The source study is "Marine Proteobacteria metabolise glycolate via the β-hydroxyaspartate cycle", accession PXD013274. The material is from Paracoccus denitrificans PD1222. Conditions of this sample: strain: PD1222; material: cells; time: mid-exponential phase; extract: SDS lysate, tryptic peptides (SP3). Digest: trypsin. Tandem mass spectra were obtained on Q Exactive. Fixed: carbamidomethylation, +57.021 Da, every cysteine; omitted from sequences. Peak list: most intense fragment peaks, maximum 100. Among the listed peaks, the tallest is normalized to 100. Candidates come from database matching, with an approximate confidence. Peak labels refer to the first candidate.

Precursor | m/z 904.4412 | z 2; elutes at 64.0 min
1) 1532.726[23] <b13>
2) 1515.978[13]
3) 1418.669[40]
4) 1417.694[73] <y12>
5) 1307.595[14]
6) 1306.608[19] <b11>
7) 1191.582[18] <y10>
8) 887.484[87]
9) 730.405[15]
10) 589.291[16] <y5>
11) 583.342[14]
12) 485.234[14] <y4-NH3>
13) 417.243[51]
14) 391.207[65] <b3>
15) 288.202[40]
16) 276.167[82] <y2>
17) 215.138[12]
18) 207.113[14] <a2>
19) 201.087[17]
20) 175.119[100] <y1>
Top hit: YARPEMTAIWSPETR, fairly confident, 90%
PTMs: none
Elemental formula: C80H122N22O24S
Cleavages seen: 6 of 14
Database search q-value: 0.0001
Protein match: Adenylosuccinate lyase (Pden_4463, A1BAI3)
Measured neutral mass: 1806.868 Da